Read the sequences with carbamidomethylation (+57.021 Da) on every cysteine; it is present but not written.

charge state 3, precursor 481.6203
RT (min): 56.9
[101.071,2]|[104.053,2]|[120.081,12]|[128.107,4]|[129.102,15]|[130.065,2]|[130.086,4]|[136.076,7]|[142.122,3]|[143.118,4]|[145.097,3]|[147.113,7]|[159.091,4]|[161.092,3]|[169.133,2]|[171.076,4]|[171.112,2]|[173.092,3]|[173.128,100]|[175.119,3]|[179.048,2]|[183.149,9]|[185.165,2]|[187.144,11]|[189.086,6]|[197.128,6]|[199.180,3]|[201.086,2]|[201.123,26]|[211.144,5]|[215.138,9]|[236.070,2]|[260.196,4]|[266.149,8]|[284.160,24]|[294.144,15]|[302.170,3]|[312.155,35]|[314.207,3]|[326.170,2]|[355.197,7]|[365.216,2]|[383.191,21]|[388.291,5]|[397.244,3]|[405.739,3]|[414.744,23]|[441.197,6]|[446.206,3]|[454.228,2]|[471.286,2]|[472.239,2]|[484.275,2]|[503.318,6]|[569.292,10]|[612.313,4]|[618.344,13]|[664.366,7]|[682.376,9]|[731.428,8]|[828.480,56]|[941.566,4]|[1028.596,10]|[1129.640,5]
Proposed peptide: SLITSLPIDDKLK
Est. probability: 0.99
Chemical formula: C65H115N15O21; Precursor error: -0.1 ppm; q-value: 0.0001; Observed mass: 1441.839 Da; Residues whose order the peaks leave open: S1-L2
Peaks accounted for:
* 147.113 = y1
* 260.196 = y2
* 388.291 = y3
* 503.318 = y4
* 618.344 = y5
* 731.428 = y6
* 828.480 = y7
* 414.744 = y7(2+)
* 941.566 = y8
* 471.286 = y8(2+)
* 1028.596 = y9
* 1129.640 = y10
* 201.123 = b2
* 314.207 = b3
* 129.102 = y1-H2O
* 130.086 = y1-NH3
* 405.739 = y7-H2O(2+)
* 397.244 = b4-H2O
* 484.275 = b5-H2O
* 173.128 = a2
* 161.092 = internal TS-CO
* 171.076 = internal TS-H2O
* 183.149 = internal LP-CO
* 187.144 = internal IT-CO
* 189.086 = internal TS
* 197.128 = internal IT-H2O
* 211.144 = internal LP
* 215.138 = internal IT
* 284.160 = internal ITS-H2O
* 302.170 = internal ITS
* 326.170 = internal PID
* 441.197 = internal PIDD
* 472.239 = internal IDDK
* 569.292 = internal PIDDK
* 682.376 = internal PIDDKL

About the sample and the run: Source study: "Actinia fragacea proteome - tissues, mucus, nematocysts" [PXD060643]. Sampled organism(s): Actinia fragacea. Experimental condition: material: nematocysts; extract: SDT buffer protein extract, trypsin digest. Peptides were generated by digestion with trypsin. Instrument used: Q Exactive HF.